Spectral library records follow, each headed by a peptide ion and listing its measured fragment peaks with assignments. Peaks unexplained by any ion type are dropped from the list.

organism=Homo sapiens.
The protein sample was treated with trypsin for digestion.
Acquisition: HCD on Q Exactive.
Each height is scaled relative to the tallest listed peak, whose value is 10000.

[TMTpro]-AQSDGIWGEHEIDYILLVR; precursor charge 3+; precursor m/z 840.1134
101.071 (522) Imm-Q
110.071 (10000) Imm-H
136.076 (1228) Imm-Y
158.092 (697) y1-NH3
159.092 (7896) Imm-W
175.119 (4817) y1
227.175 (624) int IL
239.114 (1151) int EH-CO
244.108 (659) int WG
249.098 (1176) int EH-H2O
257.161 (881) y2-NH3
267.109 (2263) int EH
274.187 (932) y2
277.154 (511) int YI
305.214 (818) tag ion
306.119 (471) int GEH-H2O
324.130 (1077) int GEH
348.256 (573) a1
370.245 (551) y3-NH3
373.151 (428) int WGE
376.251 (2585) b1
387.271 (1036) y3
390.238 (589) int YIL
392.181 (1398) int IDY
453.173 (981) int GEHE
495.220 (704) int HEID
500.355 (1438) y4
504.309 (1925) b2
505.266 (710) int IDYI
591.341 (590) b3
613.439 (975) y5
635.861 (848) y10++
693.342 (892) b10++
706.368 (3264) b4
757.863 (895) b11++
763.390 (7681) b5
776.502 (7168) y6
848.479 (2472) a6
871.919 (1277) b13++
876.474 (5063) b6
891.529 (3455) y7
1004.613 (4556) y8
1062.554 (515) b7
1115.641 (605) y9-H2O
1119.574 (627) b8
1133.656 (4478) y9
1248.618 (1523) b9
1270.715 (2272) y10
1399.756 (527) y11
1456.780 (2479) y12
1642.858 (1561) y13
Probability: 0.99